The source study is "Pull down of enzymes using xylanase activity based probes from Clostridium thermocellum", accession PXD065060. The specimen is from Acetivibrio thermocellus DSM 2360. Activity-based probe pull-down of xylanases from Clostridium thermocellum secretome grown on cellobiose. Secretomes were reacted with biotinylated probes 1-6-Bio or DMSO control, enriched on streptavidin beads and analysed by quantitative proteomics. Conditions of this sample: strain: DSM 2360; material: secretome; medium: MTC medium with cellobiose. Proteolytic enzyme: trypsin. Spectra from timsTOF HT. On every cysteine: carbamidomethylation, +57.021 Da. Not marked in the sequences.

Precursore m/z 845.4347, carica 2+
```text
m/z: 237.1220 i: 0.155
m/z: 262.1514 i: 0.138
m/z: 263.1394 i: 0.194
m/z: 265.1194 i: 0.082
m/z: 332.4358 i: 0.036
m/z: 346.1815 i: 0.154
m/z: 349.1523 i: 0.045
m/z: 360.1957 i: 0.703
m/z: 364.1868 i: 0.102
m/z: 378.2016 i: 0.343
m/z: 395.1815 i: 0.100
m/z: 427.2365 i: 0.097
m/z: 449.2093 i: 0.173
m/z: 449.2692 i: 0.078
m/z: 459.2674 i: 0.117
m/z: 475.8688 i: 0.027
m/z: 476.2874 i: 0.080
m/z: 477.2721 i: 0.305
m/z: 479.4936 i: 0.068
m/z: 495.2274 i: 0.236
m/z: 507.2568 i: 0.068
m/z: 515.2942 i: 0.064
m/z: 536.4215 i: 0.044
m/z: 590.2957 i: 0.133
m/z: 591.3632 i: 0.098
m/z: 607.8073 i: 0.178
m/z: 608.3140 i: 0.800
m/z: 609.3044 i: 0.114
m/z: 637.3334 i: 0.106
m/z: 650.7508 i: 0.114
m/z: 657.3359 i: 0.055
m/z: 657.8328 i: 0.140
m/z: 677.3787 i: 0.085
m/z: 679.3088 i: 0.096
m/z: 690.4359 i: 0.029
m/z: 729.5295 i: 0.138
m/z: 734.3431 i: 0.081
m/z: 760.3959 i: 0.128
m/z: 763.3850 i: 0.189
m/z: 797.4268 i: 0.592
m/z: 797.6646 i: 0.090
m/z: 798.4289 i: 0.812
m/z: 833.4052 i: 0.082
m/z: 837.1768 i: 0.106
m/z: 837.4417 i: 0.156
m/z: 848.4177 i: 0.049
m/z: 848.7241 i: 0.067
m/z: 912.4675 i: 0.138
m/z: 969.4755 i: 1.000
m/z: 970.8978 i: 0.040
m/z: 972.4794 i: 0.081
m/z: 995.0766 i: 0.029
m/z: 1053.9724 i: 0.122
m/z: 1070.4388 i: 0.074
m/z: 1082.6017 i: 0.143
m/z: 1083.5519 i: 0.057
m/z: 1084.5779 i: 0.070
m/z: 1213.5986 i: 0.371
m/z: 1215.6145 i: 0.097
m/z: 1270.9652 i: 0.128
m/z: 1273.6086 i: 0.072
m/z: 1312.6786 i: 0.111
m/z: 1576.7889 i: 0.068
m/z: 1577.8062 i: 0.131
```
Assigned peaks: y2 +SR 262.15 | y4 +TL 476.29 | y7 +PSH 797.43 | y8 +D 912.47 | y9 +G 969.48 | y11 +MI 1213.60 | y12 +V 1312.68 | y14 +TY 1576.79 | b3 +ITY 378.20 | b4 +V 477.27 | b5 +M 608.31 | b11^2 607.81 | b3-H2O 360.20 | b4-H2O 459.27 | b5-H2O 590.30 | b7-H2O 760.40 | b9-H2O 972.48 | int(TY-CO) 237.12 | int(YV) 263.14 | int(TY) 265.12 | int(TYV) 364.19 | int(TYVM) 495.23
ID: ITYVMIGDPSHTLSR
Reliability: very high, 99%
Modifications: none | Elemental formula: C74H120N20O23S | Monoisotopic mass: 1688.8556 Da | Precursor error: -0.4 ppm | Intensity explained: 57% | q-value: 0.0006 | Neutral mass: 1688.855 Da